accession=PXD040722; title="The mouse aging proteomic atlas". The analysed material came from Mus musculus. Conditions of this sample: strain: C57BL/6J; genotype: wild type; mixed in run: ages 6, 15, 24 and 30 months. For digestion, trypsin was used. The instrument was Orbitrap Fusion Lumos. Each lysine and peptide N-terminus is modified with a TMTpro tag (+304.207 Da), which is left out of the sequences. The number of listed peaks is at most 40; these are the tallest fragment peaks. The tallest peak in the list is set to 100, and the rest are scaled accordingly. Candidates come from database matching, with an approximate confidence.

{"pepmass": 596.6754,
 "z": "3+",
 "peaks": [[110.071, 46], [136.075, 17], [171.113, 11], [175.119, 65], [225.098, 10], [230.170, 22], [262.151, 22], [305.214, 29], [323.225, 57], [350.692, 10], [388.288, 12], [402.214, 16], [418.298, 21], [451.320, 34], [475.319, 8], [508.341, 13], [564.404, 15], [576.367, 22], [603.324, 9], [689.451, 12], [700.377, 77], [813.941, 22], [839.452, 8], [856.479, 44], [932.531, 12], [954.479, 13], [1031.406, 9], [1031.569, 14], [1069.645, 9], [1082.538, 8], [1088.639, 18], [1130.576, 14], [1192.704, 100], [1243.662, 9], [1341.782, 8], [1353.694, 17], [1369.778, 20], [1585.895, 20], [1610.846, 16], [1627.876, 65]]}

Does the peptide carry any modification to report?
No reportable modification.

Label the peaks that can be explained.
175.119 y1 | 305.214 whole tag | 350.692 y6^2 | 402.214 y3-NH3 | 418.298 b1 | 475.319 b2 | 576.367 b3 | 603.324 y5 | 689.451 b4 | 700.377 y6 | 839.452 y7-NH3 | 856.479 y7 | 932.531 b6 | 954.479 y8-NH3 | 1082.538 y9-NH3 | 1088.639 b7 | 1341.782 a10 | 1353.694 y12-NH3 | 1369.778 b10

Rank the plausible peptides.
{"IGTLQDRPPSPFR": "99%"}